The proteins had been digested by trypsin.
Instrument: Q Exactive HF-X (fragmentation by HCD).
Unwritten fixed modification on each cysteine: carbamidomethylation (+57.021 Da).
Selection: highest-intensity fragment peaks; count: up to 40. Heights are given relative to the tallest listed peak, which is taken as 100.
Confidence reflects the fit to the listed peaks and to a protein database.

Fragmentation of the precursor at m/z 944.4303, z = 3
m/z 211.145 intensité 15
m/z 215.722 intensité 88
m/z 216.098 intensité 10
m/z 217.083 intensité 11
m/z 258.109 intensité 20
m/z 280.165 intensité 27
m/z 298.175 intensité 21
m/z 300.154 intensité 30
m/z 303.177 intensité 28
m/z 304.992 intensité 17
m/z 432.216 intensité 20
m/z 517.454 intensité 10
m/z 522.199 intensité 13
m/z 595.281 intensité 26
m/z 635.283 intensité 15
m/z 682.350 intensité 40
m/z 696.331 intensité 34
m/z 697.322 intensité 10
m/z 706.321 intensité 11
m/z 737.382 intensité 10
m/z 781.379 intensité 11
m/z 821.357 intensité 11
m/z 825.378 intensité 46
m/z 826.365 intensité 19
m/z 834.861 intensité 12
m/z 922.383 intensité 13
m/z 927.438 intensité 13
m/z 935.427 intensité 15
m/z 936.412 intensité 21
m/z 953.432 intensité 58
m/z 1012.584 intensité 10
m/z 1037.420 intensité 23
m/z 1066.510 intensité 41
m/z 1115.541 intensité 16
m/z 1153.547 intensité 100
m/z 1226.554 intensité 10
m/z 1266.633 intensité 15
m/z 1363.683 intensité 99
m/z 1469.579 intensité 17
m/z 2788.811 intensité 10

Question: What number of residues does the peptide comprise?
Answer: 25 residues.

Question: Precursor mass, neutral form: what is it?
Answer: Taking the proton mass 1.00728 off the m/z and then multiplying by 3 gives 2830.269 Da.

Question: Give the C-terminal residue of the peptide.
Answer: Arginine (R)

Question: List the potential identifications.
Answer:
1. LADMGFADTDSESQPLSLQETYEQR (99%)

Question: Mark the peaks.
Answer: 211.145: int(PL), 216.098: int(SQ), 217.083: int(DT), 258.109: int(QE), 280.165: int(PLS-H2O), 298.175: int(PLS), 300.154: b3, 303.177: y2, 432.216: y3, 595.281: y4, 635.283: b6, 682.350: y11++, 696.331: y5, 706.321: b7, 781.379: y13-NH3++, 821.357: b8, 825.378: y6, 922.383: b9, 935.427: y7-H2O, 936.412: y7-NH3, 953.432: y7, 1037.420: b10, 1066.510: y8, 1153.547: y9, 1266.633: y10, 1363.683: y11

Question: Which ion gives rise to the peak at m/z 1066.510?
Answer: The peak at m/z 1066.510 comes from y8, that is, the last 8 residues (LQETYEQR), charge 1+.

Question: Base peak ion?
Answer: Identity of m/z 1153.547: y9 - the last 9 residues (SLQETYEQR), charge 1+.

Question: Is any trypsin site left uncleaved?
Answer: Missed sites: 0.